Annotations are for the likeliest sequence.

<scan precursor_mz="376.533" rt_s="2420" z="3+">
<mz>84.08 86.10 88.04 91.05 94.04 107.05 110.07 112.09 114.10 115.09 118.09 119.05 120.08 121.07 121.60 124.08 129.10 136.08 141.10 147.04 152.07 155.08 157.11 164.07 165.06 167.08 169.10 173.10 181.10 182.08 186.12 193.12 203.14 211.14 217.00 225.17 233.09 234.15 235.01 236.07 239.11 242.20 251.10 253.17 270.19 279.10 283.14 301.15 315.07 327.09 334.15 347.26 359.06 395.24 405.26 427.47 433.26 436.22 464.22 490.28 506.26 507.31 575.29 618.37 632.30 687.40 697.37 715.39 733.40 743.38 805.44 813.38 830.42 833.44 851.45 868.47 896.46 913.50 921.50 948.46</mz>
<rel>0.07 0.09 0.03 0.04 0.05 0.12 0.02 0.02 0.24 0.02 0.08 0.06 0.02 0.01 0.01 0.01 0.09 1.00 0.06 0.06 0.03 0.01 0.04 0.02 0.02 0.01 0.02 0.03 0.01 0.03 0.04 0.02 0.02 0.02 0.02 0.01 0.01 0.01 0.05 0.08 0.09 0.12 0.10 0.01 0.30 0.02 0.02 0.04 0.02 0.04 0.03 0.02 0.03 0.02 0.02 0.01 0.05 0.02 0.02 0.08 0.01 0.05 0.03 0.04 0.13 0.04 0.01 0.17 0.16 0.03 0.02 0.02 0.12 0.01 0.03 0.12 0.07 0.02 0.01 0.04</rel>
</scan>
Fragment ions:
mz,ion
84.08,immonium K-NH3
86.10,immonium L/I
88.04,immonium D
112.09,immonium R-NH3
118.09,y1
136.08,immonium Y
186.12,internal GK
242.20,a2
251.10,internal DY-CO
253.17,b2-NH3
270.19,b2
279.10,internal DY
301.15,internal GKD
405.26,a3
433.26,b3
490.28,b4
618.37,b5
715.39,b6-H2O
733.40,b6
868.47,a7
896.46,b7
Candidate peptides: {"RLYGKDYNV": 0.99}
Mods: none
Calculated monoisotopic mass: 1126.5771 Da
Explained intensity: 55%
Species: Homo sapiens
Residues whose order the peaks leave open: R1-L2

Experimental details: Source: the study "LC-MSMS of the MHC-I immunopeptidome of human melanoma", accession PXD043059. The biological material was derived from Homo sapiens. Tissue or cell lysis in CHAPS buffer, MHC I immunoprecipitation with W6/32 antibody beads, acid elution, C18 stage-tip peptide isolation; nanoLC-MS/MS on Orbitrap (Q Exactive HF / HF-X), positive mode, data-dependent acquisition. Experimental condition: extract: MHC class I immunoprecipitated peptides. The spectra come from peptides that were not subjected to protease digestion.